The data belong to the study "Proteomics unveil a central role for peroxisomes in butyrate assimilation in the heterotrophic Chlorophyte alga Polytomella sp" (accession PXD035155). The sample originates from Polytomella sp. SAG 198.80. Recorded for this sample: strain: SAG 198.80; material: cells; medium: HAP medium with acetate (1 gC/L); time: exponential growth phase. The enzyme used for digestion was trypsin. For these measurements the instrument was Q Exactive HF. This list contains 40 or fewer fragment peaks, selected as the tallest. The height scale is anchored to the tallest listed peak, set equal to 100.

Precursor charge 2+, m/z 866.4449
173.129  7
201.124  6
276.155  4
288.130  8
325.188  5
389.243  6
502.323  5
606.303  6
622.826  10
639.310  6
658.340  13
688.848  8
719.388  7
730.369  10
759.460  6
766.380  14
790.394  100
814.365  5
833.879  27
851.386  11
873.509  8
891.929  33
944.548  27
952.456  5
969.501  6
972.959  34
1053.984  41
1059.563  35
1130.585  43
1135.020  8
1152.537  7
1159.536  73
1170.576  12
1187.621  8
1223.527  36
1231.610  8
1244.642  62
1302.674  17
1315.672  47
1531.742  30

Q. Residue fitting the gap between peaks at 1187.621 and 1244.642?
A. The distance between the peaks is 57.021, which fits the residue mass of glycine (G), 57.021.

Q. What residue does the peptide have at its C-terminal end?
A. K, that is, lysine.

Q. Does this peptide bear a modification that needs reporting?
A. None to report.

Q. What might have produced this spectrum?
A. SLSEAGQDANKELLEK
Confidence: confident

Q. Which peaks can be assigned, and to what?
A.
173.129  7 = a2
201.124  6 = b2
276.155  4 = y2
288.130  8 = ?
325.188  5 = ?
389.243  6 = y3
502.323  5 = y4
606.303  6 = ?
622.826  10 = y11^2+
639.310  6 = ?
658.340  13 = y12^2+
688.848  8 = ?
719.388  7 = ?
730.369  10 = ?
759.460  6 = y6
766.380  14 = y14^2+
790.394  100 = ?
814.365  5 = ?
833.879  27 = ?
851.386  11 = ?
873.509  8 = y7
891.929  33 = ?
944.548  27 = y8
952.456  5 = ?
969.501  6 = ?
972.959  34 = ?
1053.984  41 = ?
1059.563  35 = y9
1130.585  43 = ?
1135.020  8 = ?
1152.537  7 = ?
1159.536  73 = ?
1170.576  12 = ?
1187.621  8 = y10
1223.527  36 = ?
1231.610  8 = ?
1244.642  62 = y11
1302.674  17 = ?
1315.672  47 = y12
1531.742  30 = y14

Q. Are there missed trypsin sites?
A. The missed-cleavage count is 1, with no cut after K11.